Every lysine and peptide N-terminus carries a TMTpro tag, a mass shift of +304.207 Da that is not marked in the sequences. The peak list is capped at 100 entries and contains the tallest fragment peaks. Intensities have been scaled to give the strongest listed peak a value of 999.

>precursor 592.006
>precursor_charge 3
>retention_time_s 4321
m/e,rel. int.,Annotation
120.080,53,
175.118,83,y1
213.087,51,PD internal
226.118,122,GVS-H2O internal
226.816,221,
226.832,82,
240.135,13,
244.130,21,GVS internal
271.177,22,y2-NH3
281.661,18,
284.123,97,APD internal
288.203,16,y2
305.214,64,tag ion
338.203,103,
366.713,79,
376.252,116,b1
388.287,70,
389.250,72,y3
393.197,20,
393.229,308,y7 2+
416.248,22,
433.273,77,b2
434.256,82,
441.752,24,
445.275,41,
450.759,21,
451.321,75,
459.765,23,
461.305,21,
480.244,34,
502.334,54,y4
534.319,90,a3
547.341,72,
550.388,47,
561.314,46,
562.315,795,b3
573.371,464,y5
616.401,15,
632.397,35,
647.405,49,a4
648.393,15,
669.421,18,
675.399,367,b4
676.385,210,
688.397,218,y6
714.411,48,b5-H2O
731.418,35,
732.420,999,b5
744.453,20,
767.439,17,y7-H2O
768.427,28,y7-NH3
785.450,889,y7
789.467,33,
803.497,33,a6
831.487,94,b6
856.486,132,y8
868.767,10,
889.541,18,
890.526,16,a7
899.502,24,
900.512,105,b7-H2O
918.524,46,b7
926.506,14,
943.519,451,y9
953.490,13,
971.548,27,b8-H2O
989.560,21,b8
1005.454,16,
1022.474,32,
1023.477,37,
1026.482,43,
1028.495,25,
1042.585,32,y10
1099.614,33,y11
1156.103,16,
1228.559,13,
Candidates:
1) AGELGVSAPDALTLR - almost certain
Mods: only the fixed ones
Molecular formula: C71[13C]7H133N19[15N]2O25
Intensity explained: 77%
Backbone bonds with an ion: 14 of 14
Organism: Bdellovibrio bacteriovorus
Neutral mass: 1772.996 Da
Residues the ladder does not order: none

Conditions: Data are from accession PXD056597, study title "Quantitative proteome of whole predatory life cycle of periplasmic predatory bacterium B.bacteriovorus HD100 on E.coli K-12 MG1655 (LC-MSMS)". Sample species: Bdellovibrio bacteriovorus HD100. Sample conditions: strain: HD100 and K-12 MG1655; material: cell pellet; genotype: wild type; medium: Ca/HEPES buffer. Digestion of the proteins employed trypsin. The experiment used Orbitrap Fusion Lumos as its mass spectrometer.